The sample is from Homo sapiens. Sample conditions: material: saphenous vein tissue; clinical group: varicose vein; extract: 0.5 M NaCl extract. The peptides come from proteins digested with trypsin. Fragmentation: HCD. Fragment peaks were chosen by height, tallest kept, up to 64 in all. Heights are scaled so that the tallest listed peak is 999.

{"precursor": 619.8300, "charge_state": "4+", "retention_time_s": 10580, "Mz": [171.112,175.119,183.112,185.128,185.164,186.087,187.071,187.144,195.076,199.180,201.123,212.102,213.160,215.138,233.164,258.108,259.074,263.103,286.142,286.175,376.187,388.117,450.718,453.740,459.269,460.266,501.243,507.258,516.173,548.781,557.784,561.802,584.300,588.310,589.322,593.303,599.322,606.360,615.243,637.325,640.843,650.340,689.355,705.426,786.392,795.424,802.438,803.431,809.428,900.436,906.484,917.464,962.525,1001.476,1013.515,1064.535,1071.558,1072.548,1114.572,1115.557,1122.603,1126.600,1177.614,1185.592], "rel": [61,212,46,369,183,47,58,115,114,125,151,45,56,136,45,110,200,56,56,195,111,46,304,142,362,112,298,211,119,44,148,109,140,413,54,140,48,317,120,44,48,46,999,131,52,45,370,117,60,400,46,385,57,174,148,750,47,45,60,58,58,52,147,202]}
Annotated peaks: y1 175.119, b2 185.128, internal AN 186.087, internal EG 187.071, internal IT-28 187.144, internal IT 215.138, internal FD 263.103, y5-17(2+) 286.142, b3 286.175, internal IFD 376.187, y8-17(2+) 450.718, y4 459.269, b12-18(2+) 584.300, y5 588.310, b12(2+) 593.303, b6-18 599.322, b13-18(2+) 640.843, y6 689.355, y7 802.438, y8-17 900.436, y8 917.464, y9 1064.535, b11 1071.558, y10 1177.614, b12 1185.592
Peptide call: AITPPHPASQANIIFDITEGNLR at M+1 (0.90)
Matched intensity: 60%
Bonds covered: 12 of 22
Protein: Fibulin-1 (FBLN1, P23142)
Protein's organism: Homo sapiens
Neutral mass: 2475.291 Da (M+1 peak)
Order not fixed by the main ion series: A1-I2, P4-A11, G20-L22